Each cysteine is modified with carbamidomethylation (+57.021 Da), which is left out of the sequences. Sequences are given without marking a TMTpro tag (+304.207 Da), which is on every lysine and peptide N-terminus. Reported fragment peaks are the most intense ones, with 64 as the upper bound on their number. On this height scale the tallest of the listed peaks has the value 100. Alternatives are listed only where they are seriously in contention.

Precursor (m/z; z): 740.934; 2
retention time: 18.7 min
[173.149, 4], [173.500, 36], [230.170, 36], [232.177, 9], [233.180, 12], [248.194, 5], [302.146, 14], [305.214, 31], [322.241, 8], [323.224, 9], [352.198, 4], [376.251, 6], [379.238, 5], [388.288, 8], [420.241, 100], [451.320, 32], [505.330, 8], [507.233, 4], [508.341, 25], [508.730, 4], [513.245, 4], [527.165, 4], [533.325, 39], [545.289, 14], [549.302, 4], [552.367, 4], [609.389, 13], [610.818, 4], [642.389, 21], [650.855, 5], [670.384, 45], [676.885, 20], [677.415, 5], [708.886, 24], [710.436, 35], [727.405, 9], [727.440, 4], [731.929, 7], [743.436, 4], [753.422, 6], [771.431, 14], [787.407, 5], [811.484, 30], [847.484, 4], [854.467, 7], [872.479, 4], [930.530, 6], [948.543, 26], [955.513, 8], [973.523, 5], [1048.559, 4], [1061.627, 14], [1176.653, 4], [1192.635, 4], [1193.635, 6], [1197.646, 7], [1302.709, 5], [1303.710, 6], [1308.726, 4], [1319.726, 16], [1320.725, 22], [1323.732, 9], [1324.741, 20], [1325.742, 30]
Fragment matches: 305.214 [tag ion]; 352.198 [int(IHT)]; 420.241 [b1+]; 451.320 [y1+]; 505.330 [a2+]; 508.341 [y2+]; 533.325 [b2+]; 609.389 [y3+]; 642.389 [a3+]; 670.384 [b3+]; 710.436 [y4+]; 731.929 [parent-H2O++]; 743.436 [a4+]; 753.422 [b4-H2O+]; 771.431 [b4+]; 811.484 [y5+]; 854.467 [b5-H2O+]; 872.479 [b5+]; 930.530 [y6-H2O+]; 948.543 [y6+]; 955.513 [b6-H2O+]; 973.523 [b6+]; 1061.627 [y7+]
Proposed peptides: {"DIHTTTGK": "99%"}
Modifications: only the fixed ones; Chemical formula: C52[13C]14H111N13[15N]4O20; Intensity explained: 54%

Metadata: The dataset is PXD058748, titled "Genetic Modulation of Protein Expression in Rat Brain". Species: Rattus norvegicus. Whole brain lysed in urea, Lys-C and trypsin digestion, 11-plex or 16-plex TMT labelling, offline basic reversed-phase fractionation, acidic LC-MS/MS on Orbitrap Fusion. The sample was digested using trypsin. Mass spectrometer Orbitrap Fusion, fragmentation HCD.